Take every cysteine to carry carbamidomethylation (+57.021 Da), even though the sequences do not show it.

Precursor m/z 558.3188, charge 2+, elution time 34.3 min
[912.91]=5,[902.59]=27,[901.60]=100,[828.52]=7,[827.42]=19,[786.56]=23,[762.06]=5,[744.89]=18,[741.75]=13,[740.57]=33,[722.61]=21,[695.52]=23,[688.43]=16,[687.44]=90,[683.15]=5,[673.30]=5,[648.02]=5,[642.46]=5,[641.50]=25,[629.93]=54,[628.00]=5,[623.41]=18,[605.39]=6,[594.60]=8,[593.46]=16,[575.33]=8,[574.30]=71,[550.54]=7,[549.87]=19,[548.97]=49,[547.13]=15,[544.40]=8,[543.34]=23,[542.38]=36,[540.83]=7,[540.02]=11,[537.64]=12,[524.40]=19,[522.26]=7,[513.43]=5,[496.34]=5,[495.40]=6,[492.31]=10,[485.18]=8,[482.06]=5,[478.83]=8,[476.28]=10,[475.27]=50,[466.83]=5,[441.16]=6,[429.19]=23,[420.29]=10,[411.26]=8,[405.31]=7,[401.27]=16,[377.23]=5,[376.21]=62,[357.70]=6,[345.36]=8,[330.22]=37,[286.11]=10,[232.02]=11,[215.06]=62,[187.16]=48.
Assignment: TLDVLVVN(deam)GGK (prob. 95%)
PTMs: deamidation on N8
Mass error: -0.3 ppm
Matched intensity: 69%
Bond coverage: 6 of 10
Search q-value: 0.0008
Measured neutral mass: 1114.623 Da
Stretches of unproven order: T1-L2, N8-K11
Matched peaks: y4 = 376.21, y5 = 475.27, y6 = 574.30, y7 = 687.44, y8 = 786.56, y9 = 901.60, b2 = 215.06, b3 = 330.22, b4 = 429.19, b5 = 542.38, b6 = 641.50, b7 = 740.57, b4-H2O = 411.26, b5-H2O = 524.40, b6-H2O = 623.41, b7-H2O = 722.61, a2 = 187.16, a4 = 401.27, p-H2O++ = 548.97, y4 M+1 = 377.23, y5 M+1 = 476.28, y6 M+1 = 575.33, b6 M+1 = 642.46, y7 M+1 = 688.43, b7 M+1 = 741.75, y9 M+1 = 902.59

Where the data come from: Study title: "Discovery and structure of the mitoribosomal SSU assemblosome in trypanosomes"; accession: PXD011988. Source species: Trypanosoma brucei brucei TREU927. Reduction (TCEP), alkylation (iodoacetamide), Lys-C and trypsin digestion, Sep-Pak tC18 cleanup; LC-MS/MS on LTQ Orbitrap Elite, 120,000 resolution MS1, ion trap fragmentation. Sample conditions: strain: TREU927; material: affinity-purified mitoribosomal small subunit assembly intermediate. The sample was digested using trypsin. The instrument used was LTQ Orbitrap Elite. Low-resolution MS/MS; allow 0.5 m/z on fragment masses.